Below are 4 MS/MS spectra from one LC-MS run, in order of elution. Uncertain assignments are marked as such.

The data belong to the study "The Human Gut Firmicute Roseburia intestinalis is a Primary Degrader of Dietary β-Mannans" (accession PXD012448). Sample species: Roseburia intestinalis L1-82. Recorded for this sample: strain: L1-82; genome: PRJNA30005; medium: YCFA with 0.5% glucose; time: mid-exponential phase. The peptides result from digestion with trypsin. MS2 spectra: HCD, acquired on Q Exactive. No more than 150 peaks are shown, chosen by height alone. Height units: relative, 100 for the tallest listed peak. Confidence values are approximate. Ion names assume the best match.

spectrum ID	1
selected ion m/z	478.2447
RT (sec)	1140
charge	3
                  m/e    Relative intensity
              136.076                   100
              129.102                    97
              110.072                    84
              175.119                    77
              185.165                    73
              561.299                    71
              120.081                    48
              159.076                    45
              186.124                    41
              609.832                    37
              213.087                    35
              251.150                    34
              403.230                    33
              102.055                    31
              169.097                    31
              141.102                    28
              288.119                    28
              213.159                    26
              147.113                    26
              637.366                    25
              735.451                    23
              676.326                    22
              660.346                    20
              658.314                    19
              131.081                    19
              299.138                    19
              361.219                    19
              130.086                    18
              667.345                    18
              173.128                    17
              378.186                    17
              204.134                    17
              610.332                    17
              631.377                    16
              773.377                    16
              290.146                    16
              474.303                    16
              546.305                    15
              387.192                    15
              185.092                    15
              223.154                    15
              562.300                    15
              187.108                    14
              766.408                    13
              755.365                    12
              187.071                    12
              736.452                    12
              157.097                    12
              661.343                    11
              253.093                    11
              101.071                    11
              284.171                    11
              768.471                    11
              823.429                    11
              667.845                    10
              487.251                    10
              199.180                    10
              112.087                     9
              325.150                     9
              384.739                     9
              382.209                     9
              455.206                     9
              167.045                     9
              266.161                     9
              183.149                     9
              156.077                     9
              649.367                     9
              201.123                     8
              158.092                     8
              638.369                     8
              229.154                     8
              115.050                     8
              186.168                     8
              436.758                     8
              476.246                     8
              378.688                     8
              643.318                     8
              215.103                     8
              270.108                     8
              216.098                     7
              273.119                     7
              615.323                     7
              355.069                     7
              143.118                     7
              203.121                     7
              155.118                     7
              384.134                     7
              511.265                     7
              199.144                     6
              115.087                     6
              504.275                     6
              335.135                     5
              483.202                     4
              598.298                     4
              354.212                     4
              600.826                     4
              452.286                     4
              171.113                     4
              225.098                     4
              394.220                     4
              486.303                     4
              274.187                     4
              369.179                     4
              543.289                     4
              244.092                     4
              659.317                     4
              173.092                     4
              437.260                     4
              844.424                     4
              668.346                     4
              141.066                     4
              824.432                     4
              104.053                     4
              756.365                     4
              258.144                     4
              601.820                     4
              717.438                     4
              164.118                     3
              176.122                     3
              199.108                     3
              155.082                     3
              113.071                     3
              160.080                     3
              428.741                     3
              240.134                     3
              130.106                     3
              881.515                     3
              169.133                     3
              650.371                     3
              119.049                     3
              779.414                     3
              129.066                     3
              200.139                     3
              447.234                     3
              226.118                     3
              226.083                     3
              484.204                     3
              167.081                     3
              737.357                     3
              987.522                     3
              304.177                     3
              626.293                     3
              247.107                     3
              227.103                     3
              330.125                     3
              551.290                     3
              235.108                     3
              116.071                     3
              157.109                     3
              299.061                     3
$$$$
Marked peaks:
ion	m/z
y_1+ +R	175.119
y_2+ +D	290.146
y_3+ +L	403.230
y_4+ +T	504.275
y_5+ +G	561.299
y_6+ +D	676.326
y_7+ +P	773.377
y_7++	387.192
b_2+ +GG	115.050
b_5+ +VK(cam)F	546.305
b_6+ +N	660.346
y_1-H2O+	157.109
y_1-NH3+	158.092
y_2-NH3+	273.119
y_4-NH3+	487.251
y_5-H2O+	543.289
y_6-H2O+	658.314
y_7-H2O+	755.365
y_7-H2O++	378.186
b_4-NH3+	382.209
b_6-NH3+	643.318
a_3+	186.124
int(PDG)	270.108
int(K(cam)FN)	447.234
imm. R-NH3	112.087
imm. F	120.081
y_1+ iso1	176.122
y_7-H2O++ iso1	378.688
y_5+ iso1	562.300
y_6-H2O+ iso1	659.317
y_7-H2O+ iso1	756.365
Peptide: GGVK(cam)FNPDGTLDR [55%] / (cam)-GGVKFNPDGTLDR [15%] / none of these [30%]
Too few site-determining ions to place the modification firmly.

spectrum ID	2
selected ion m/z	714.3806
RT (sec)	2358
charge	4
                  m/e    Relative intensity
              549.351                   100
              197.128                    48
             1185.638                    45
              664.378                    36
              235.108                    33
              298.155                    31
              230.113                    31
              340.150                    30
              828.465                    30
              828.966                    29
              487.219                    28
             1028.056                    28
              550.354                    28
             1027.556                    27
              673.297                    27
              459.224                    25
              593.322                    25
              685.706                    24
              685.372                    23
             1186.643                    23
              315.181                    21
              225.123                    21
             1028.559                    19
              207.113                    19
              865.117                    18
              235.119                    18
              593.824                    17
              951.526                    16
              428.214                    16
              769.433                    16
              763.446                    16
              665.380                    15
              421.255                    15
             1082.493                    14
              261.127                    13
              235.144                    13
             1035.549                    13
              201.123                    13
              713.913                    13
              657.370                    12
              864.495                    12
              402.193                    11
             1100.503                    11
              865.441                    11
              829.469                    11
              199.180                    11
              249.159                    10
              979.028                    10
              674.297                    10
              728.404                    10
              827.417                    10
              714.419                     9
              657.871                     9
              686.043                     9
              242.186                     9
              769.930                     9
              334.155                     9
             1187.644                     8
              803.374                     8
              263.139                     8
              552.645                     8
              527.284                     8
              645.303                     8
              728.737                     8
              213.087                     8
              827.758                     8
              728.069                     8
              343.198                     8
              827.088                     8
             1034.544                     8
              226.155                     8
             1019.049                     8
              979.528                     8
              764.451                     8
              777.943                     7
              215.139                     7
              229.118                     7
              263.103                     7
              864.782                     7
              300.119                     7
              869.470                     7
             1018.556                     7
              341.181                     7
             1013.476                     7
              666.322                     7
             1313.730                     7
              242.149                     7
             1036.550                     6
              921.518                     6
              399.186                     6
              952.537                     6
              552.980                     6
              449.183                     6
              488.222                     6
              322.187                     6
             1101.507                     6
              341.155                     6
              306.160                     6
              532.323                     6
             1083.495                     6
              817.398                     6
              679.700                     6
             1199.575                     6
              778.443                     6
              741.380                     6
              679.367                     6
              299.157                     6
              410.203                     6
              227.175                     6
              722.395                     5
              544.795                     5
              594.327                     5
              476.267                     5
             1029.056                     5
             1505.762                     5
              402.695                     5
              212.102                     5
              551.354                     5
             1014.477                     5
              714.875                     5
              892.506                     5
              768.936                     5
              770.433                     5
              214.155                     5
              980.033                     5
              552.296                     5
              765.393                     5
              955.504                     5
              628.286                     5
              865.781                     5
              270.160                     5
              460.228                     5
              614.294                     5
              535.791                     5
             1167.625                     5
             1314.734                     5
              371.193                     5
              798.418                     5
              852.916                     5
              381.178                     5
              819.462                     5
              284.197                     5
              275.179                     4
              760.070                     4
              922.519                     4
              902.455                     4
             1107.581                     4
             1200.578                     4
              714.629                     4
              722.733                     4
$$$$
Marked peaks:
ion	m/z
y_5+	666.322
y_6+ +H	803.374
y_6++	402.193
y_21+++	827.088
y_22+++ +I	864.782
b_2+ +IM(ox)	261.127
b_2-CH4SO+	197.128
y_6++ iso1	402.695
y_21+++ iso1	827.417
y_21+++ iso2	827.758
y_22+++ iso1	865.117
Peptide: IM(ox)ISDVNRPALQLSGYFKHFEQSR isolated at M+2 [30%] / none of these [70%]

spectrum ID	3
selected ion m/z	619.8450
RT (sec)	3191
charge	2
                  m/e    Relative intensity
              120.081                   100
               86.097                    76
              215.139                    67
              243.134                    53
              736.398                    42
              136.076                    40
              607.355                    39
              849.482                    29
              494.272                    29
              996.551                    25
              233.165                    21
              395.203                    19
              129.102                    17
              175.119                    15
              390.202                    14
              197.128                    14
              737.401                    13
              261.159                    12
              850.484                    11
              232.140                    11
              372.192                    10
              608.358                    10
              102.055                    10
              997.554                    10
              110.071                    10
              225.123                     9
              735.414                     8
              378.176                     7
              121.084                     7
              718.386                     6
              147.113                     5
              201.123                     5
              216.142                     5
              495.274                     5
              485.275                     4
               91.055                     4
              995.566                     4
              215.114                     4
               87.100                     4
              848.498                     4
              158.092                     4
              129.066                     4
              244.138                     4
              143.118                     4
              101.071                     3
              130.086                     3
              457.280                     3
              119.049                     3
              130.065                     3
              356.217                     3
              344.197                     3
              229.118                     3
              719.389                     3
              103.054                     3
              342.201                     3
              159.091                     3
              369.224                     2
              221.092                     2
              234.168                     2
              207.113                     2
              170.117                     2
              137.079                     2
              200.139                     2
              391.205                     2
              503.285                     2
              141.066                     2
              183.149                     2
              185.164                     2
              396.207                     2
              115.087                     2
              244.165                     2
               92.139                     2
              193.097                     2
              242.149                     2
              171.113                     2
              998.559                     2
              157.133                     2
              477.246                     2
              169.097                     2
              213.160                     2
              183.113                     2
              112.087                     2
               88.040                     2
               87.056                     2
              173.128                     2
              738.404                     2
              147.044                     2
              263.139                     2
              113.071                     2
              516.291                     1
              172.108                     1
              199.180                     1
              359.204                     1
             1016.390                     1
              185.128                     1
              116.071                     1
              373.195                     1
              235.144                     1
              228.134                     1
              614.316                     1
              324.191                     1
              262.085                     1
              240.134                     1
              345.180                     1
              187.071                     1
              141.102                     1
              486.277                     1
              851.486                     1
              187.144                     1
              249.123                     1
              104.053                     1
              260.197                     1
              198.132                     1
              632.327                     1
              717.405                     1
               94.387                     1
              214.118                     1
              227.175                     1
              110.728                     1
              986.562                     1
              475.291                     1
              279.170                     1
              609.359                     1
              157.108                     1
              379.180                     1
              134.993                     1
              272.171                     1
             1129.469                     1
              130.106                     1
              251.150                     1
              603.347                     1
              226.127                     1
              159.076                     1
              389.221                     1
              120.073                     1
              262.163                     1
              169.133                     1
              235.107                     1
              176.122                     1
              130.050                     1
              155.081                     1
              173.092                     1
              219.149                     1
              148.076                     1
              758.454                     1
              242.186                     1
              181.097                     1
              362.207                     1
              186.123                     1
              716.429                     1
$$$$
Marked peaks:
ion	m/z
y_1+ +R	175.119
y_2+ +G	232.140
y_3+ +Y	395.203
y_4+ +V	494.272
y_5+ +I	607.355
y_6+ +Q(deam)	736.398
y_7+ +L	849.482
y_8+ +F	996.551
b_2+ +EL	243.134
b_3+ +F	390.202
b_4+ +L	503.285
b_5+ +Q(deam)	632.327
y_1-H2O+	157.108
y_1-NH3+	158.092
y_2-NH3+	215.114
y_3-NH3+	378.176
y_4-NH3+	477.246
b_2-H2O+	225.123
b_3-H2O+	372.192
b_4-H2O+	485.275
b_5-H2O+	614.316
a_1+	102.055
a_2+	215.139
a_3+	362.207
a_4+	475.291
int(IV-CO)	185.164
int(YG-CO)	193.097
int(IV)	213.160
int(YG)	221.092
int(LF-CO)	233.165
int(VY-CO)	235.144
int(LF)	261.159
int(VY)	263.139
int(Q(deam)IV)	342.201
int(LQ(deam)I)	356.217
imm. L/I	86.097
imm. R-NH3	112.087
imm. F	120.081
imm. Y	136.076
imm. L/I iso1	87.100
imm. F iso1	121.084
imm. Y iso1	137.079
y_1+ iso1	176.122
a_2+ iso1	216.142
b_2-H2O+ iso1	226.127
int(LF-CO) iso1	234.168
b_2+ iso1	244.138
int(LF) iso1	262.163
b_3-H2O+ iso1	373.195
y_3-NH3+ iso1	379.180
b_3+ iso1	391.205
y_3+ iso1	396.207
b_4-H2O+ iso1	486.277
y_4+ iso1	495.274
y_5+ iso1	608.358
y_5+ iso2	609.359
y_6+ iso1	737.401
y_6+ iso2	738.404
y_7+ iso1	850.484
y_7+ iso2	851.486
y_8+ iso1	997.554
y_8+ iso2	998.559
Peptide: ELFLQ(deam)IVYGR [99%]

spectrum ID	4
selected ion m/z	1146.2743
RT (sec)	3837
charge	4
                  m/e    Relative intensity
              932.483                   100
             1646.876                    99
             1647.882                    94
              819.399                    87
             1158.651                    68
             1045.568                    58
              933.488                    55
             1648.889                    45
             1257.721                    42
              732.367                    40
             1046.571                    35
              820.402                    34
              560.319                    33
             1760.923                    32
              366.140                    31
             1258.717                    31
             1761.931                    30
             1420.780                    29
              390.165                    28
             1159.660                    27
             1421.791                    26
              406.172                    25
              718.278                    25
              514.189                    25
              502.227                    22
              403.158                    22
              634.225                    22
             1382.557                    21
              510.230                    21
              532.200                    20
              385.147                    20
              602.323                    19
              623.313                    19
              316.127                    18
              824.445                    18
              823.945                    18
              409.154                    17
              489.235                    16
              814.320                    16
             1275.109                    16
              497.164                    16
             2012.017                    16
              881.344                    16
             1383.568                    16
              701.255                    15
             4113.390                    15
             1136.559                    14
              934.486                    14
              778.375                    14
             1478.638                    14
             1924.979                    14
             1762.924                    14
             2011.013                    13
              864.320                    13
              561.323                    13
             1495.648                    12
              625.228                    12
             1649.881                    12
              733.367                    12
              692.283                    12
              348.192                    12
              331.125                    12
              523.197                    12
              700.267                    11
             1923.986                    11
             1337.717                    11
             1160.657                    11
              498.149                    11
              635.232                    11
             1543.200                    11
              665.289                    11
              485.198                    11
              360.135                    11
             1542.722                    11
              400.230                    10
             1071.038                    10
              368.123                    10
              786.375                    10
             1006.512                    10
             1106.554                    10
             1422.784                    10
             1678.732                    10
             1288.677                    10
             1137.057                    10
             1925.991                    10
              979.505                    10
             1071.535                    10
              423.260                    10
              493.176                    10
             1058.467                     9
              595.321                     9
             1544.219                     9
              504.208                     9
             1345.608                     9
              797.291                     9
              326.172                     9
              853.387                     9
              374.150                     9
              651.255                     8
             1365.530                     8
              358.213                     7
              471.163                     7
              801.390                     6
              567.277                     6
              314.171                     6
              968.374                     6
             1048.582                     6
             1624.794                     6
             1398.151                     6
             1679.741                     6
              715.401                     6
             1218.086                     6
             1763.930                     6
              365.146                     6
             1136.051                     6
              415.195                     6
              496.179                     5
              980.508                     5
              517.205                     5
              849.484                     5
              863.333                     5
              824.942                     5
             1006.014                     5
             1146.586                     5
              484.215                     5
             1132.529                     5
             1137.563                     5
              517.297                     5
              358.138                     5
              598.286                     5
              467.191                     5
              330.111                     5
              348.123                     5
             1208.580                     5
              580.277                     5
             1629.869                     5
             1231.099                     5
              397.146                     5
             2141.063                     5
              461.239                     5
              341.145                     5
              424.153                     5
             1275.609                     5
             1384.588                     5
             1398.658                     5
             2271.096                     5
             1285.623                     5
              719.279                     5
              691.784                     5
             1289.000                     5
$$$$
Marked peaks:
ion	m/z
y_3+ +IYK	423.260
y_4+ +H	560.319
y_6+ +GD	732.367
y_7+ +S	819.399
y_8+ +L	932.483
y_9+ +I	1045.568
y_10+ +L	1158.651
y_11+ +V	1257.721
y_12+ +Y	1420.780
y_14+ +PE	1646.876
y_14++	823.945
y_15+ +N	1760.923
y_16+ +Y	1923.986
y_17+ +S	2011.013
y_17++	1006.014
y_19+ +ME	2271.096
y_19++	1136.051
y_21++ +N(deam)Y	1275.109
y_25++	1543.200
b_3+ +SNN	316.127
b_4+ +S	403.158
b_5+ +E	532.200
b_6+ +W	718.278
b_7+ +Y	881.344
b_8+ +S	968.374
b_13+	1382.557
b_14+ +I	1495.648
y_7-H2O+	801.390
y_20-H2O++	1208.580
b_4-H2O+	385.147
b_5-H2O+	514.189
b_6-H2O+	700.267
b_6-NH3+	701.255
b_7-H2O+	863.333
b_7-NH3+	864.320
b_13-NH3+	1365.530
a_5+	504.208
int(MES-H2O)	330.111
int(NSE)	331.125
int(NPE)	341.145
int(MES)	348.123
int(AIY)	348.192
int(SYN)	365.146
int(QNM)	374.150
int(PEY)	390.165
int(SGDH)	397.146
int(YQN)	406.172
int(YME)	424.153
int(PEYV)	489.235
int(NSEW)	517.205
int(PEYVL)	602.323
int(PEYVLI)	715.401
y_4+ iso1	561.323
b_6+ iso1	719.279
y_6+ iso1	733.367
y_7+ iso1	820.402
y_14++ iso1	824.445
y_14++ iso2	824.942
y_8+ iso1	933.488
y_8+ iso2	934.486
y_17++ iso1	1006.512
y_9+ iso1	1046.571
y_19++ iso1	1136.559
y_19++ iso2	1137.057
y_19++ iso3	1137.563
y_10+ iso1	1159.660
y_10+ iso2	1160.657
y_11+ iso1	1258.717
y_21++ iso1	1275.609
b_13+ iso1	1383.568
y_12+ iso1	1421.791
y_12+ iso2	1422.784
y_14+ iso1	1647.882
y_14+ iso2	1648.889
y_14+ iso3	1649.881
y_15+ iso1	1761.931
y_15+ iso2	1762.924
y_15+ iso3	1763.930
y_16+ iso1	1924.979
y_16+ iso2	1925.991
y_17+ iso1	2012.017
Peptide: SNNSEWYSGTANAIYQNMN(deam)YMESYNPEYVLILSGDHIYK isolated at M+2 [45%] / SNNSEWYSGTANAIYQNMNYMESYNPEYVLILSGDHIYK isolated at M+3 [30%] / SNNSEWYSGTANAIYQN(deam)MNYMESYNPEYVLILSGDHIYK isolated at M+2 [5%] / none of these [20%]
A deamidated peptide is hard to tell from a heavier isotope of the unmodified one.